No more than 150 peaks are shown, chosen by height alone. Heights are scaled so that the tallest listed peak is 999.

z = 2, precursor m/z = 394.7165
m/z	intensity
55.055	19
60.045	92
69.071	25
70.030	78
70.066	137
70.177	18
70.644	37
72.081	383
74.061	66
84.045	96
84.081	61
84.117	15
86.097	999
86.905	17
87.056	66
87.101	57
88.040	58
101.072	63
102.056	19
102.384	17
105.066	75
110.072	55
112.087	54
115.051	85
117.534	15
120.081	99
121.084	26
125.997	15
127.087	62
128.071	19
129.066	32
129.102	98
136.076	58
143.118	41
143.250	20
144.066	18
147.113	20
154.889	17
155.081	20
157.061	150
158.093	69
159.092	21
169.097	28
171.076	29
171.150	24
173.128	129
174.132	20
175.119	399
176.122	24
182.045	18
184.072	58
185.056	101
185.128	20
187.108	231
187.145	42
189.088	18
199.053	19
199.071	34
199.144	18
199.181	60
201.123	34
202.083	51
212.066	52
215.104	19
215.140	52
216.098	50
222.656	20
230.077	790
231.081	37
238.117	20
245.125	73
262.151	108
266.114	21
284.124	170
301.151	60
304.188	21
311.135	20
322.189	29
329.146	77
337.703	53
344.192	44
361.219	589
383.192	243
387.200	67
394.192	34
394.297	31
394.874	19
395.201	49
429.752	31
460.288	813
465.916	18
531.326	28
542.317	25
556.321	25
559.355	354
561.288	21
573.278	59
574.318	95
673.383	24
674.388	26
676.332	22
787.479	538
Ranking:
1) NN[Deamidated]VVVSR - 90%
2) N[Deamidated]NVVVSR - 10%
Modifications: deamidation on N2
Calculated monoisotopic mass: 787.4188 Da
Share of listed intensity explained: 47%
Backbone bonds with an ion: 6 of 6
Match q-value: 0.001
Order not fixed by the main ion series: none
Peaks accounted for (top candidate): 60.05 -> immonium S; 72.08 -> immonium V; 87.06 -> a1; 112.09 -> immonium R-17; 158.09 -> y1-17; 169.10 -> int. VS-18; 171.15 -> int. VV-28; 175.12 -> y1; 176.12 -> y1 isotope; 187.11 -> int. VS; 199.14 -> int. VV; 202.08 -> a2; 212.07 -> b2-18; 215.10 -> int. N[Deamidated]V; 230.08 -> b2; 231.08 -> b2 isotope; 245.13 -> y2-17; 262.15 -> y2; 301.15 -> a3; 311.14 -> b3-18; 329.15 -> b3; 344.19 -> y3-17; 361.22 -> y3; 460.29 -> y4; 559.36 -> y5; 674.39 -> y6

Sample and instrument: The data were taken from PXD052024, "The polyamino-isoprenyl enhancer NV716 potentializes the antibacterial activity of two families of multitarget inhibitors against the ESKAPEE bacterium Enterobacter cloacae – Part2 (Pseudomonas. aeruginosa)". Species sampled: Pseudomonas aeruginosa BWHPSA046. The sample was digested using trypsin. MS used: Q Exactive Plus. Note that fragments of known charge are reported as if singly charged.